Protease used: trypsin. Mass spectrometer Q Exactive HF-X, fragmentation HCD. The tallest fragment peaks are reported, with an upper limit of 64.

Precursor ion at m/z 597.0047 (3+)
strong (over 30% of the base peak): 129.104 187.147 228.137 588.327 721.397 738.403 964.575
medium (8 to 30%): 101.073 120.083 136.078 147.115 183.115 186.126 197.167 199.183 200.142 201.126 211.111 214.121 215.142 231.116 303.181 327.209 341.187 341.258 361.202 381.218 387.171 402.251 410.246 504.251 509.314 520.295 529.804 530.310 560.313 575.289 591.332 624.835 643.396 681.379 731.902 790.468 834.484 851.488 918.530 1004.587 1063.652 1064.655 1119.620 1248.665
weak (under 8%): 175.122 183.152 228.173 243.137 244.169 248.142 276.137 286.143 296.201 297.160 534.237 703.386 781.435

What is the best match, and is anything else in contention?
- INVTLEN[Deamidated]GLIPDKYAK, probability 99%

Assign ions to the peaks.
147.115: y1; 381.218: y3; 509.314: y4; 721.397: y6; 361.202: y6^2; 834.484: y7; 1004.587: y9; 1119.620: y10; 560.313: y10^2; 1248.665: y11; 624.835: y11^2; 681.379: y12^2; 731.902: y13^2; 781.435: y14^2; 228.137: b2; 327.209: b3; 129.104: y1-H2O; 201.126: y2-NH3; 703.386: y6-H2O; 211.111: b2-NH3; 410.246: b4-H2O; 200.142: a2; 591.332: p-NH3^3; 186.126: int NV-CO; 187.147: int TL-CO; 214.121: int NV; 215.142: int TL; 243.137: int LE; 286.143: int N[Deamidated]GL; 341.187: int PDK; 504.251: int PDKY; 575.289: int PDKYA; 136.078: immonium Y

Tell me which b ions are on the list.
b2 and b3.

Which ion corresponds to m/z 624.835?
Peak m/z 624.835 -> y11^2: the last 11 residues (ENGLIPDKYAK), charge 2+.

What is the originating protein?
YbhB/YbcL family Raf kinase inhibitor-like protein (KII88_00205, A0AB35FVS3, Leuconostoc gelidum), residues 3 to 18 (not unique: other genes encoding it, 1).

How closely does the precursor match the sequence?
Error +14.2 ppm vs. calculated m/z 596.9962.